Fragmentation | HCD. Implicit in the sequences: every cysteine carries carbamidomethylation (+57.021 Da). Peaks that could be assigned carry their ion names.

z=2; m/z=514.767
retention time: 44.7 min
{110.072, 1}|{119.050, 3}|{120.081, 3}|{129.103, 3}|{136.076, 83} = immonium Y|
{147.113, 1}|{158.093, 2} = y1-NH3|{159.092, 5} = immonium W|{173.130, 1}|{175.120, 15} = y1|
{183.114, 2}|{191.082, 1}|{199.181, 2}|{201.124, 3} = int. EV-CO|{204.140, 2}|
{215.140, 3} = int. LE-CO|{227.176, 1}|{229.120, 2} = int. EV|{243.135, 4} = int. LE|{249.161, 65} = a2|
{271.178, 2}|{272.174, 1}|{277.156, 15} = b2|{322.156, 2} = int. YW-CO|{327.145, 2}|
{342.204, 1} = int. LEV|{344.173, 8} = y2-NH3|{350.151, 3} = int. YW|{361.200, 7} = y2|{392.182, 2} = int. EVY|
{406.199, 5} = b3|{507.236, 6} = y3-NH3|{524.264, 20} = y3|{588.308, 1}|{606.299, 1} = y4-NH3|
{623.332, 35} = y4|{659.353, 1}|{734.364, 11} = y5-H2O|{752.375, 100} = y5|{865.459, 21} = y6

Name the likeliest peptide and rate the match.
YLEVYWR, probability 99%

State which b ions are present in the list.
b2 and b3.

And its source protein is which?
Voltage-dependent L-type calcium channel subunit beta-3 (CACNB3, P54284), residues 352 to 358.